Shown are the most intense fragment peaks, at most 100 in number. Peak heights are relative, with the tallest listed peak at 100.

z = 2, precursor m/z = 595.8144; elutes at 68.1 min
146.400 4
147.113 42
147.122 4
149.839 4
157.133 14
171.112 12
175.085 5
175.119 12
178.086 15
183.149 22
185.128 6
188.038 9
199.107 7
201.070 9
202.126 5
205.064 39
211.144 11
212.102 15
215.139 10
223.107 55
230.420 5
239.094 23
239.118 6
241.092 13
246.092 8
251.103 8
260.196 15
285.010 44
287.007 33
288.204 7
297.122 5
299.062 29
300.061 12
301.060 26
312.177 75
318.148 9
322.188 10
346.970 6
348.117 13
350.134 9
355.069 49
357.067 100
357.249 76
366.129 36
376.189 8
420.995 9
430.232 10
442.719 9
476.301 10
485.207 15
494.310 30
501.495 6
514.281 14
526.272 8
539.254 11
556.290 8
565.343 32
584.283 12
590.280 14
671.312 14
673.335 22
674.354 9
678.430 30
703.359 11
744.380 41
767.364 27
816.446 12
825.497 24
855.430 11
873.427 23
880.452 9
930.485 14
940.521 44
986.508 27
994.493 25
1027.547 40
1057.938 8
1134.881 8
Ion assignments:
147.113	y1
223.107	a2
251.103	b2
260.196	y2
322.188	int(IAH)
348.117	b3-H2O
350.134	int(SDF)
357.249	y3
366.129	b3
376.189	int(DFI)
494.310	y4
514.281	y9 2+
565.343	y5
678.430	y6
825.497	y7
940.521	y8
1027.547	y9
Likeliest peptide: YSDFIAHPIK
Assignment confidence: 0.99
Mods: none | Molecular formula: C57H83N13O15 | Backbone bonds with an ion: 9 of 9 | Neutral mass: 1189.614 Da | Order taken from the database: none

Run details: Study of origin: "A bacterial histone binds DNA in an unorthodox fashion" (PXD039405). Experimental condition: organism: Bdellovibrio bacteriovorus; material: cells; extract: whole cell extract; method: Q Exactive, HCD, 120 min gradient. The protease here was trypsin. Fragmentation = HCD.